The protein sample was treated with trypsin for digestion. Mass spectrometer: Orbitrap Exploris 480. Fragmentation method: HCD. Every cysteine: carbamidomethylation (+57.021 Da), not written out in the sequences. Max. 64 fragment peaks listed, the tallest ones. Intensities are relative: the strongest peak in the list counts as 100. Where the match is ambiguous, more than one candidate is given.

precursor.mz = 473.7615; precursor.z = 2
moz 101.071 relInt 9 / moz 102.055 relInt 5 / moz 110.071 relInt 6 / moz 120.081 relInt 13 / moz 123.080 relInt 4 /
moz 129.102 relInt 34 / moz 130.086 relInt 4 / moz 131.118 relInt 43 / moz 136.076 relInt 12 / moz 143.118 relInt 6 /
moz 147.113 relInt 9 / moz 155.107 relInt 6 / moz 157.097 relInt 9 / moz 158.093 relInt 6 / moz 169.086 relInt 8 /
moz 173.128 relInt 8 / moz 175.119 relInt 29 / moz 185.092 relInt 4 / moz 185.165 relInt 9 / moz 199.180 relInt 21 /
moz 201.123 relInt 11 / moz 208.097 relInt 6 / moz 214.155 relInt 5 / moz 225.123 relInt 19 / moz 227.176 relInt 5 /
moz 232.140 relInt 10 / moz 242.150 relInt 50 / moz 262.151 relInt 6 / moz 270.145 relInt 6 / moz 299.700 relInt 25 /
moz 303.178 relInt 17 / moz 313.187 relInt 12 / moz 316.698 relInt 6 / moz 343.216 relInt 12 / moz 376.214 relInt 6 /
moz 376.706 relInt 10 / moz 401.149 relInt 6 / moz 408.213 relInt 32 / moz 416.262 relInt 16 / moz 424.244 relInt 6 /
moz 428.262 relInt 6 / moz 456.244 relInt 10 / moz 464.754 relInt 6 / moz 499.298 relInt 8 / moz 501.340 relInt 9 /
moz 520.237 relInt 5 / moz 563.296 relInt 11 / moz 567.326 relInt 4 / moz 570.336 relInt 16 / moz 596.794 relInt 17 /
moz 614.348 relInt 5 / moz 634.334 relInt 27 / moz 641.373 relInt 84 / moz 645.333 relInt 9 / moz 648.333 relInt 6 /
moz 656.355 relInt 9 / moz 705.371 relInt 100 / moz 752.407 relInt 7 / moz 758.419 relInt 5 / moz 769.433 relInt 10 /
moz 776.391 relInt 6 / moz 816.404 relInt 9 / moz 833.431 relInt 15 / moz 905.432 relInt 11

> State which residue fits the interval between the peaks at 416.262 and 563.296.
The spacing of 147.034 matches methionine (M) with oxidation, whose residue mass is 147.035.

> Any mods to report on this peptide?
Yes. To be listed: oxidation on M5.

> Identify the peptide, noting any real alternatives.
IQAAM[Oxidation]IAGR (99%)

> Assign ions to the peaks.
101.071 -> imm Q; 158.093 -> y1-NH3; 175.119 -> y1; 214.155 -> a2; 225.123 -> b2-NH3; 232.140 -> y2; 242.150 -> b2; 303.178 -> y3; 313.187 -> b3; 416.262 -> y4; 464.754 -> p-H2O++; 499.298 -> y5-CH4SO; 563.296 -> y5; 570.336 -> y6-CH4SO; 634.334 -> y6; 641.373 -> y7-CH4SO; 705.371 -> y7; 769.433 -> y8-CH4SO; 816.404 -> y8-NH3; 833.431 -> y8

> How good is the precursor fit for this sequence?
Since the calculated m/z is 473.7606, the error works out to +2.0 ppm.

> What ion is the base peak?
m/z: 705.371 | Ion: y7 | Description: the last 7 residues (AAMIAGR), charge 1+

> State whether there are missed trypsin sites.
Zero missed sites.